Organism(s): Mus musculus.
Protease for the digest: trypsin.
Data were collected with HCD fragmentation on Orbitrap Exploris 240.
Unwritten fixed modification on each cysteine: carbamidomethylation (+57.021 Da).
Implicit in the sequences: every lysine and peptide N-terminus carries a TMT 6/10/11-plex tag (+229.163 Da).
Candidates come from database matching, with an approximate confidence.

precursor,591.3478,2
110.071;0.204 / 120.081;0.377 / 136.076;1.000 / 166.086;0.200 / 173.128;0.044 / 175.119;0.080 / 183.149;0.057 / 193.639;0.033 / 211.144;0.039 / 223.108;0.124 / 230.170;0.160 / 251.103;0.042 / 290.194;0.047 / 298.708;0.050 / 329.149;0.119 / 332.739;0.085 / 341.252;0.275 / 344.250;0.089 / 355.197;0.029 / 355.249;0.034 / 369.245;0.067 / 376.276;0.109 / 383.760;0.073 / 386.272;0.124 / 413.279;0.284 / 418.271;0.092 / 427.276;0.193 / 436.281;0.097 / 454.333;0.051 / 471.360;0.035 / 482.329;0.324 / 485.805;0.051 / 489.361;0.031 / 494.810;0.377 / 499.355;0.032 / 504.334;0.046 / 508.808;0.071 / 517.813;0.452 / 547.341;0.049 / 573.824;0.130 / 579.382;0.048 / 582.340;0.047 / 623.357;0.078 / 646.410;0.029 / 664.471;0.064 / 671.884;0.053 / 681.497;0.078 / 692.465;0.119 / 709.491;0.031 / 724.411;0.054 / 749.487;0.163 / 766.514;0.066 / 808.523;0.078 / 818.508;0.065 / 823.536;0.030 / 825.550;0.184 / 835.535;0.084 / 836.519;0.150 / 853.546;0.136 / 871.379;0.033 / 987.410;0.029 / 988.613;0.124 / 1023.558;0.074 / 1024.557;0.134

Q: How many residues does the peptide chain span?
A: 8 residues in total.

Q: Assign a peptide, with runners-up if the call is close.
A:
1) RLPIGSYF (prob. 99%)

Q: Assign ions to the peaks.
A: [(120.08, "imm. F"), (136.08, "imm. Y"), (166.09, "y1"), (183.15, "int. LP-CO"), (211.14, "int. LP"), (223.11, "int. SY-CO"), (230.17, "cleaved tag"), (251.10, "int. SY"), (329.15, "y2"), (355.20, "int. PIGS"), (355.25, "b4^2"), (383.76, "b5^2"), (386.27, "b1"), (418.27, "b6-H2O^2"), (427.28, "b6^2"), (471.36, "a2"), (482.33, "b2-NH3"), (499.36, "b2"), (508.81, "b7^2"), (579.38, "b3-NH3"), (582.34, "parent-H2O^2"), (681.50, "a4"), (692.47, "b4-NH3"), (709.49, "b4"), (749.49, "b5-NH3"), (766.51, "b5"), (825.55, "a6"), (835.54, "b6-H2O"), (836.52, "b6-NH3"), (853.55, "b6")]

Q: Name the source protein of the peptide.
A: Mimecan (Ogn, Q62000), residues 291 to 298.

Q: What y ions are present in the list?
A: y1 and y2.

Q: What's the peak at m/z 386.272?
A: mz=386.272; ion=b1; description=the first residue (R), charge 1+

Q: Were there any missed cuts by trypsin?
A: 1, after R1.